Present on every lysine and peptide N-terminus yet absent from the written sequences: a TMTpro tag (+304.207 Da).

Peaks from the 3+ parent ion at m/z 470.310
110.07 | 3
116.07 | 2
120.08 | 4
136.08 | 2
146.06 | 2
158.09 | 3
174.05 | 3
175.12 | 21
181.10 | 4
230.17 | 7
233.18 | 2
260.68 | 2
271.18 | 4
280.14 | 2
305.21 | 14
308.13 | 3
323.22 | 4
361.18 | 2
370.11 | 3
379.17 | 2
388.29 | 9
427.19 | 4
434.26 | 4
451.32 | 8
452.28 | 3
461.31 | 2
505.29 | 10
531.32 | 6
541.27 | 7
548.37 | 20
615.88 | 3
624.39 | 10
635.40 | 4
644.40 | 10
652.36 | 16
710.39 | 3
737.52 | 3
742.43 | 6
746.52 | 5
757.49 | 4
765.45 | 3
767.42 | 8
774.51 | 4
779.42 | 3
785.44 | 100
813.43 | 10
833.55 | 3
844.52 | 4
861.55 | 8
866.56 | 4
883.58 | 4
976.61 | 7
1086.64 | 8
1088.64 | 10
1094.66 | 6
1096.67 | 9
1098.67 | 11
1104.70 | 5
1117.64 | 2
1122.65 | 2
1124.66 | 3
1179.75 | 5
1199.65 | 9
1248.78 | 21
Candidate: RSLLSPK (90%)
PTMs: only the fixed ones; Elemental formula: C51[13C]14H115N13[15N]4O16; Calculated mass: 1407.9059 Da; Matched intensity: 19%; Bond coverage: 3 of 6; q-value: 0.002; Measured neutral mass: 1407.908 Da
Annotated peaks: 548.37 -> y2; 305.21 -> tag ion; 644.40 -> b3-NH3; 451.32 -> y1; 861.55 -> b5; 531.32 -> b2-NH3; 746.52 -> a4; 635.40 -> y3; 844.52 -> b5-NH3; 774.51 -> b4; 757.49 -> b4-NH3; 833.55 -> a5

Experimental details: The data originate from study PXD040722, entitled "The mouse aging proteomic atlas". Taxon: Mus musculus. Experimental condition: strain: C57BL/6J; genotype: wild type; mixed in run: ages 6, 15, 24 and 30 months. The digest was prepared with trypsin. MS/MS acquired on Orbitrap Fusion Lumos.